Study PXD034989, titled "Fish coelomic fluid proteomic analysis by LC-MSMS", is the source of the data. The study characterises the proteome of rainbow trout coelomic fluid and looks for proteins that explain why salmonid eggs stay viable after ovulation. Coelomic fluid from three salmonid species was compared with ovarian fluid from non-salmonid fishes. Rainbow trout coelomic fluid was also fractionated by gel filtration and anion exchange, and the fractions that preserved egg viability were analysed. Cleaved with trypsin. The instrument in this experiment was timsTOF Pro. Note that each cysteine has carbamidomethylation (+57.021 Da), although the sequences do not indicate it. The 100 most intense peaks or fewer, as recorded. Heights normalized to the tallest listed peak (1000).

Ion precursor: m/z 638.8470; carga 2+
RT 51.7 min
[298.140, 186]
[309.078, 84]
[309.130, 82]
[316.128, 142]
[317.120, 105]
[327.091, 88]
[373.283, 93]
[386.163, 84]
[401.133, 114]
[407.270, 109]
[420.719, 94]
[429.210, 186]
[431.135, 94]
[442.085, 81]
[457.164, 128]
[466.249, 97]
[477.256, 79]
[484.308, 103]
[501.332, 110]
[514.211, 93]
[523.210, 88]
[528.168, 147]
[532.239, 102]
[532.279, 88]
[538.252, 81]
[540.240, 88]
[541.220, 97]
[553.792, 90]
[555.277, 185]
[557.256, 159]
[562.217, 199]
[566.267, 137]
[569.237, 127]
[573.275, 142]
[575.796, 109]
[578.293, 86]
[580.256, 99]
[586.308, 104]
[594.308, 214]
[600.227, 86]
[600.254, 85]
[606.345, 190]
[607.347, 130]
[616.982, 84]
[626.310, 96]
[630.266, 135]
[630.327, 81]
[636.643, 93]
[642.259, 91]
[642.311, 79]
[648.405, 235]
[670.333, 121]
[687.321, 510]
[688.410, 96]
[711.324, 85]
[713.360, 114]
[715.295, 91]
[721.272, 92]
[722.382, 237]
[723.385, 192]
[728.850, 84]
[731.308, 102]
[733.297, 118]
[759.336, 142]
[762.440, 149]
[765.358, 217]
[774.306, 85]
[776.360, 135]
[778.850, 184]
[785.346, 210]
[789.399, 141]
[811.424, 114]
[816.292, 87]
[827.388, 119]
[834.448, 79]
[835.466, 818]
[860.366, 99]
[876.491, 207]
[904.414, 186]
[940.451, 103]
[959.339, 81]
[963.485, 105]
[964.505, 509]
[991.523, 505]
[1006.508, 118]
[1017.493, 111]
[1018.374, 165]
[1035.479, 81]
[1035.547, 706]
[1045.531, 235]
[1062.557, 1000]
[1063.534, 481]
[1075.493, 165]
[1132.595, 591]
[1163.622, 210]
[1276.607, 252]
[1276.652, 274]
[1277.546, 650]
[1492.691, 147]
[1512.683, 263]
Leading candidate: LTADNNFQIIK
Chance of being right: 99%
Mods: none
Elemental formula: C57H93N15O18
Error: -2.2 ppm
Explained intensity: 20%
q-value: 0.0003
Neutral mass: 1275.679 Da
Residues whose order the peaks leave open: I10-K11
Annotated peaks:
373.283: y3
501.332: y4
648.405: y5
762.440: y6
876.491: y7
991.523: y8
1062.557: y9
1163.622: y10
776.360: b7
904.414: b8
1017.493: b9
484.308: y4-NH3
1045.531: y9-NH3
759.336: b7-NH3
630.327: precursor-NH3++